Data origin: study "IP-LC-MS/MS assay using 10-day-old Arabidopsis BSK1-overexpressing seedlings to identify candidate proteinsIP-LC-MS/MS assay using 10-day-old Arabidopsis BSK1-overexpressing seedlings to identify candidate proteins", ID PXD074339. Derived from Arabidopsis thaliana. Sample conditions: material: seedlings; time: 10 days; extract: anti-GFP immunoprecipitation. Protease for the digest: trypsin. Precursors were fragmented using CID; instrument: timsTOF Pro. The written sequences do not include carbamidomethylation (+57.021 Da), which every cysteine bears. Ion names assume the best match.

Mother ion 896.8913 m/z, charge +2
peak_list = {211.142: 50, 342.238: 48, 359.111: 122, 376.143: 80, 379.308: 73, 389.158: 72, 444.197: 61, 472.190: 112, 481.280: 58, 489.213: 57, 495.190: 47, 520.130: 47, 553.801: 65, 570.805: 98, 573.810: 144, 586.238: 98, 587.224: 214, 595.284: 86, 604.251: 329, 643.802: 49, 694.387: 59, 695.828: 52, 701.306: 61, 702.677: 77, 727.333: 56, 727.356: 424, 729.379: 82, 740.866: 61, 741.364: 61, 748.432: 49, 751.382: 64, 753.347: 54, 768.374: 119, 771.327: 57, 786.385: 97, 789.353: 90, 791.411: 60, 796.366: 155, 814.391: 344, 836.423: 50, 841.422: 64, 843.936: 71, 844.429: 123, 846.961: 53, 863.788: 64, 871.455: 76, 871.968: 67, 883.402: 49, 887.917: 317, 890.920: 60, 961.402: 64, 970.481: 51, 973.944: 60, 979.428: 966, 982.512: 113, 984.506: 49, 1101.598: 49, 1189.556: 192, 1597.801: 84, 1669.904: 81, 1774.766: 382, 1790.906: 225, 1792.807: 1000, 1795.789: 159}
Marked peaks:
979.428	y8
1189.556	y10
595.284	y10++
789.353	y13++
489.213	b4
604.251	b5
701.306	b6
814.391	b7
961.402	y8-H2O
643.802	y11-H2O++
359.111	b3-NH3
472.190	b4-NH3
586.238	b5-H2O
587.224	b5-NH3
796.366	b7-H2O
1792.807	p
What it could be: {"QSCLDPIPSCSNVCR": "90%"}
Chemical formula: C70H117N23O26S3 | Calculated mass: 1791.7702 Da | Share of listed intensity explained: 47% | Neutral mass: 1791.768 Da